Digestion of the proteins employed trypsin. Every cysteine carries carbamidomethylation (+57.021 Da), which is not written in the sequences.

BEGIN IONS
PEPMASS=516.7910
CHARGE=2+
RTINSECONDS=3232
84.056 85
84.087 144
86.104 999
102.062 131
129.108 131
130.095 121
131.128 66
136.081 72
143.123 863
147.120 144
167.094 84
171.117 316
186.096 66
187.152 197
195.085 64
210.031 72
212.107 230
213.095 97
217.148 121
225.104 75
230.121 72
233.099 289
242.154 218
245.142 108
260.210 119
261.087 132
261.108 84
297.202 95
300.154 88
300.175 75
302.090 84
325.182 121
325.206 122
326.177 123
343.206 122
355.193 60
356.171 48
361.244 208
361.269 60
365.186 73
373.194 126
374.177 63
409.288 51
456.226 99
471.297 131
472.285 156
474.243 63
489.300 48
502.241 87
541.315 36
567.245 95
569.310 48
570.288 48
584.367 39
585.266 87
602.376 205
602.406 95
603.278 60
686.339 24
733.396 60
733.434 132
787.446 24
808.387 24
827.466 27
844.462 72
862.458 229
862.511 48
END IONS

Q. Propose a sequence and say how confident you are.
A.
  GLEMLQTIK - confident

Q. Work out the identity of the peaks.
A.
143.12 a2
171.12 b2
300.15 b3
361.24 y3
373.19 MLQ internal
374.18 LEM internal
471.30 y4-H2O
472.29 y4-NH3
489.30 y4
584.37 y5-H2O
602.38 y5
733.43 y6
844.46 y7-H2O
862.46 y7

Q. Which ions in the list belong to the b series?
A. b2 and b3.

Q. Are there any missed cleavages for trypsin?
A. Missed sites: 0.

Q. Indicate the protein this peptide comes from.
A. 2-dehydro-3-deoxyphosphooctonate aldolase (kdsA, P56060, Helicobacter pylori), residues 69 to 77.